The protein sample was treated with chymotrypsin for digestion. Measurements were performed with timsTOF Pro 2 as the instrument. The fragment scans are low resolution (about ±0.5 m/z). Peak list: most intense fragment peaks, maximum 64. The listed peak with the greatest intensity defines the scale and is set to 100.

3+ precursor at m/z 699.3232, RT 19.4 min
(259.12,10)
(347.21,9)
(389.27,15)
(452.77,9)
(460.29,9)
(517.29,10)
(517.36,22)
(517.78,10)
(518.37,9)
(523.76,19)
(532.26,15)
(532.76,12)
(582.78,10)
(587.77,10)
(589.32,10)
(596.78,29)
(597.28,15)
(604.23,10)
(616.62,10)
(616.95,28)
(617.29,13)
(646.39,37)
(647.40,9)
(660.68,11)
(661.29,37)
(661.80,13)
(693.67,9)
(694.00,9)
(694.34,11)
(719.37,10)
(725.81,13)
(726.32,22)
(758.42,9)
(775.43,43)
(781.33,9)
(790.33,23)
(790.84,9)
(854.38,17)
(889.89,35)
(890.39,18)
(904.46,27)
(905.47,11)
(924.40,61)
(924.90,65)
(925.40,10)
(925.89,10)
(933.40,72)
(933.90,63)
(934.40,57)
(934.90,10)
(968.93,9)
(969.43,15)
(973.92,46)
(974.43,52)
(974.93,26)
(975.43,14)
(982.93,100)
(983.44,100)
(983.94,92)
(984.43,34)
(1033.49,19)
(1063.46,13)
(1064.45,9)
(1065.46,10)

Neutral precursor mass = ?
2094.948 Da, found by subtracting 1.00728 from the m/z and multiplying the difference by 3.

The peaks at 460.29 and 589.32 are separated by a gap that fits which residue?
The gap comes to 129.03. The residue that fits is glutamate (E), residue mass 129.04.

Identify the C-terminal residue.
It is leucine or isoleucine (L/I).

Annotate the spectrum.
389.27 -> y(4) | 517.36 -> y(5) +K | 646.39 -> y(6) +E | 775.43 -> y(7) +E | 904.46 -> y(8) +E | 452.77 -> y(8)++ | 1033.49 -> y(9) +E | 347.21 -> b(3) +AKM[Oxidation] | 460.29 -> b(4) +I | 589.32 -> b(5) +E | 1063.46 -> b(9) | 532.26 -> b(9)++ | 596.78 -> b(10)++ +E | 661.29 -> b(11)++ +E | 725.81 -> b(12)++ +E | 790.33 -> b(13)++ +E | 854.38 -> b(14)++ +K | 889.89 -> b(15)++ +A | 933.40 -> b(16)++ +S | 982.93 -> b(17)++ +V | 758.42 -> y(7)-NH3 | 781.33 -> b(13)-H2O++ | 924.40 -> b(16)-H2O++ | 973.92 -> b(17)-H2O++ | 693.67 -> precursor-H2O+++ | 647.40 -> y(6) iso1 | 905.47 -> y(8) iso1 | 1064.45 -> b(9) iso1

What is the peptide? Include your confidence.
AKM[Oxidation]IEEDTEEEEEKASVL
Est. probability: 0.99